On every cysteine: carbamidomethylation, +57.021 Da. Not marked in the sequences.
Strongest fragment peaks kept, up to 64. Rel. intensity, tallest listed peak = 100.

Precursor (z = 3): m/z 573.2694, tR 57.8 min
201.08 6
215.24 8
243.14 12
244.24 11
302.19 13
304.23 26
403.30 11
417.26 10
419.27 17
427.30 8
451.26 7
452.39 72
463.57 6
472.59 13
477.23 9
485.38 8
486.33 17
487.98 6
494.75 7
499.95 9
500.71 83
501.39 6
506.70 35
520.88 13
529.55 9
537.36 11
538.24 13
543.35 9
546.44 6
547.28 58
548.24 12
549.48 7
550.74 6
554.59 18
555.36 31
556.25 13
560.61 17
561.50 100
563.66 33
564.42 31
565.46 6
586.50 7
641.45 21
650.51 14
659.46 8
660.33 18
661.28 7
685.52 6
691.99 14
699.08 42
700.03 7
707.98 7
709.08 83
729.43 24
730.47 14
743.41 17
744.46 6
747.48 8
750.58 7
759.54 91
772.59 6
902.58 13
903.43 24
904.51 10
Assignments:
304.23 → y2
419.27 → y3
547.28 → y4
660.33 → y5
747.48 → y6
709.08 → y11^2
759.54 → y12^2
506.70 → y12^3
201.08 → b2
302.19 → b3
486.33 → b8^2
586.50 → b10^2
650.51 → b11^2
707.98 → b12^2
772.59 → b13^2
729.43 → y6-18
750.58 → y12-18^2
477.23 → b8-18^2
520.88 → b9-18^2
641.45 → b11-18^2
699.08 → b12-18^2
548.24 → y4+i
661.28 → y5+i
730.47 → y6-18+i
Best candidate: AETPWKEESIQDER
P(correct): 0.99
Chemical formula: C73H112N20O28
Precursor error: -5.3 ppm
Intensity explained: 45%
Bond coverage: 8 of 13
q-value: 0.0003
Neutral mass: 1716.786 Da
Order taken from the database: A1-E2, P4-E8

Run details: Source organism: Magallana gigas. Recorded for this sample: material: gill mitochondria; extract: phosphoprotein-enriched mitochondrial proteins. enzyme=trypsin. Note that fragmentation was by CID. Fragments were measured at unit resolution, so match them within 0.5 m/z.